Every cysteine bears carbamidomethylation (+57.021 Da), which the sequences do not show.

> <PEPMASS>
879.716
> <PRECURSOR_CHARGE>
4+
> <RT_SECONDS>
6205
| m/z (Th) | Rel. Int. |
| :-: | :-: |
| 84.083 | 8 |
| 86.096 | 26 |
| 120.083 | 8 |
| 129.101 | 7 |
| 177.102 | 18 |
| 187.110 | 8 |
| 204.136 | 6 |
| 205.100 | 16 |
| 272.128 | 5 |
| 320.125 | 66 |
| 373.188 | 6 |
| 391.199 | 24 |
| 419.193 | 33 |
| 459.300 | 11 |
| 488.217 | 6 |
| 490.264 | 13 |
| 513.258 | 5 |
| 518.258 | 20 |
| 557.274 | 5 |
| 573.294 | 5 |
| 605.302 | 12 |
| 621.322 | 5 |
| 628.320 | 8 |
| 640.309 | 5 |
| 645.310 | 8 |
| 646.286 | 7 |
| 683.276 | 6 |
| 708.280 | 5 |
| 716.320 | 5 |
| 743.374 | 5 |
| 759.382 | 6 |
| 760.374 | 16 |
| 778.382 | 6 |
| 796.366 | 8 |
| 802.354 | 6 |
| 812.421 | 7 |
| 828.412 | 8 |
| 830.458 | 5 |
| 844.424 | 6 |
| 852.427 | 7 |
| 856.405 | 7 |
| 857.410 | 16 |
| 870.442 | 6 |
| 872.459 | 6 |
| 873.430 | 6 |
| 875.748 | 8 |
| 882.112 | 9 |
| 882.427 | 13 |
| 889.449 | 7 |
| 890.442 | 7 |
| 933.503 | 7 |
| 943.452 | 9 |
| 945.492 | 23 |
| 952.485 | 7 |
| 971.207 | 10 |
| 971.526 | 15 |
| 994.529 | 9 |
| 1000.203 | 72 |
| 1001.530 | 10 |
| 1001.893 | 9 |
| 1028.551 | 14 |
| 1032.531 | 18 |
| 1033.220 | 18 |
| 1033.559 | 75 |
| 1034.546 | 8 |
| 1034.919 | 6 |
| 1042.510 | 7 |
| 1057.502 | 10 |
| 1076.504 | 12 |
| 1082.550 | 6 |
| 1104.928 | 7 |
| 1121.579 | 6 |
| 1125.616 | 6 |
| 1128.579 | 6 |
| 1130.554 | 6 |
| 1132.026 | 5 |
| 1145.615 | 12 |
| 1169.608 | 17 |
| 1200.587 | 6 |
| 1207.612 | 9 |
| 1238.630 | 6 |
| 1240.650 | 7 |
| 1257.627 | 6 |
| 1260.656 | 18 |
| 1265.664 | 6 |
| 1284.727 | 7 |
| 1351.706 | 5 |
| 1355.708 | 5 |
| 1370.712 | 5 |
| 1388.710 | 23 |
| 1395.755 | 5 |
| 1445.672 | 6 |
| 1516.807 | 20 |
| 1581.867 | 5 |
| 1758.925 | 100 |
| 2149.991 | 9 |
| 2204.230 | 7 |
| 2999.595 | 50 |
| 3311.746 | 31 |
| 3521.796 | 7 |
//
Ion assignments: 204.136 [y2+ +GK]; 459.300 [y5+ +AAL]; 760.374 [y8+ +DAD]; 945.492 [y10+ +GK]; 1032.531 [y11+ +S]; 1145.615 [y12+ +I]; 1260.656 [y13+ +D]; 1388.710 [y14+ +Q]; 1516.807 [y15+ +K]; 971.207 [y28+++]; 1000.203 [y29+++ +S]; 1033.220 [y30+++ +V]; 3311.746 [y32+ +DV]; 205.100 [b2+ +GF]; 320.125 [b3+ +D]; 419.193 [b4+ +V]; 518.258 [b5+ +V]; 605.302 [b6+ +S]; 1104.928 [b32+++]; 129.101 [y1-H2O+]; 187.110 [y2-NH3+]; 628.320 [y7-NH3+]; 1128.579 [y12-NH3+]; 1370.712 [y14-H2O+]; 778.382 [b15-H2O++]; 177.102 [a2+]; 391.199 [a4+]; 490.264 [a5+]; 86.096 [Imm-L/I]; 120.083 [Imm-F]
Top hit: GFDVVSGGTENHLFLLSLIKQDISGKDADAALGK
Conf.: 0.90
Lower-ranked matches: none
Mods: none; Formula: C156H251N41O51; Share of listed intensity explained: 44%; Precursor neutral mass: 3514.835 Da; Stretches of unproven order: G1-F2, G7-I19, G25-K26, D27-D29, A30-L32, G33-K34

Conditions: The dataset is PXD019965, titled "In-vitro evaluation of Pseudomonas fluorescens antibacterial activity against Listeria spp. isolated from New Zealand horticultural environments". The analysed material came from Pseudomonas fluorescens. Pseudomonas fluorescens isolates from an apple packhouse that inhibit Listeria on solid media were profiled by whole-cell lysate proteomics to compare secretion system proteins, especially the type VI secretion system, among strains. Four strains were analysed. Sample details: material: cells; medium: BHI broth; time: 24 h growth; extract: whole-cell lysate, tryptic digest. Protease: trypsin. Spectrometer: TripleTOF 6600.